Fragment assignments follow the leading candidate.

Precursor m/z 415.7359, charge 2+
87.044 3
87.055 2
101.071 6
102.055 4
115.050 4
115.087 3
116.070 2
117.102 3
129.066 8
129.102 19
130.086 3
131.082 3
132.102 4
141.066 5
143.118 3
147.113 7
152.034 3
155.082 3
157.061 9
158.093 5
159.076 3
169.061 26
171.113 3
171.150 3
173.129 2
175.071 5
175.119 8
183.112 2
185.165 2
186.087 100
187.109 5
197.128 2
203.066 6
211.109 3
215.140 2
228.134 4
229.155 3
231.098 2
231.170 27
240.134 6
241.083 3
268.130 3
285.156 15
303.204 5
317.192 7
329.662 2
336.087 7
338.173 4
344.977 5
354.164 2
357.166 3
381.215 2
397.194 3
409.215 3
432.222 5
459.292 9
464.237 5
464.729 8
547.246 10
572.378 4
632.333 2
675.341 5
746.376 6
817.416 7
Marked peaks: 147.113: y1, 303.204: y3, 459.292: y5, 572.378: y6, 129.102: y1-H2O, 130.086: y1-NH3, 229.155: y2-NH3, 241.083: b2-H2O, 354.164: b3-H2O, 102.055: a1, 231.098: a2
Peptide: EEIGVGVK - 0.90
Modified residues: none
Molecular formula: C36H63N9O13
Intensity explained: 14%
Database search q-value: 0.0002
Neutral mass: 829.457 Da
Stretches of unproven order: G4-V5, G6-V7
Looks chimeric with: SDVQAAKDDAAR (3+, m/z 416.21): 175.119: y1, 203.066: b2, 317.192: y3, 432.222: y4, 547.246: y5, 675.341: y6, 746.376: y7, 817.416: y8

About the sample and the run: The protease used was trypsin. These are HCD spectra acquired on Orbitrap Exploris 240.